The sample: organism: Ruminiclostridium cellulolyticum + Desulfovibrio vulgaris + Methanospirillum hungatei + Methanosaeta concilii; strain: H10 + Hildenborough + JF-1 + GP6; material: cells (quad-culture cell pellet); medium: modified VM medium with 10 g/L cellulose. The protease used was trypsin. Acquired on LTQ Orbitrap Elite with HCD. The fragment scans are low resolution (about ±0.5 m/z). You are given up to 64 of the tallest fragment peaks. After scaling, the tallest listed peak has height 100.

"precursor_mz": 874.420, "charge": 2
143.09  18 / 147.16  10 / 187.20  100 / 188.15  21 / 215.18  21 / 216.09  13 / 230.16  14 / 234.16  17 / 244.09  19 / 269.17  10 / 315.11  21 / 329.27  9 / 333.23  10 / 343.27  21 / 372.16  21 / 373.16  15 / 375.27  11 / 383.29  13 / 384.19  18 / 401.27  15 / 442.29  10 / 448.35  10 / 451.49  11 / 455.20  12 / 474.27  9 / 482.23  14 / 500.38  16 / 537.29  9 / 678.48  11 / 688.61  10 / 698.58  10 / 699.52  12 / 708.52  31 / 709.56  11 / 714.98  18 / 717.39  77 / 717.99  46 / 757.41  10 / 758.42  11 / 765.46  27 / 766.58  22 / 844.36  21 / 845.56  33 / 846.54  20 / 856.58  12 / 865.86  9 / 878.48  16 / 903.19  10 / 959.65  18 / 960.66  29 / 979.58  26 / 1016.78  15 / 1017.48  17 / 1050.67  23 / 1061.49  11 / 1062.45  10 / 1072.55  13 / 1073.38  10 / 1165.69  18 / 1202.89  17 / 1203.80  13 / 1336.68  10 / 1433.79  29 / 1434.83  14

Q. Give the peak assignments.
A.
- y1, 147.16
- y4, 448.35
- y6, 678.48
- y7, 765.46
- y8, 878.48
- y9, 979.58
- y10, 1050.67
- y11, 1165.69
- y13, 1336.68
- y14, 1433.79
- y14^2+, 717.39
- b2, 143.09
- b4, 315.11
- y3-H2O, 343.27
- y14-H2O^2+, 708.52
- a5, 384.19
- y14 iso1, 1434.83

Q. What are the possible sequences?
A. AAGDPGNDATLSTESTIK - 99%

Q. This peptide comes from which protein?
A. Uncharacterized protein (Ccel_2529, B8I692, Ruminiclostridium cellulolyticum), residues 31 to 48.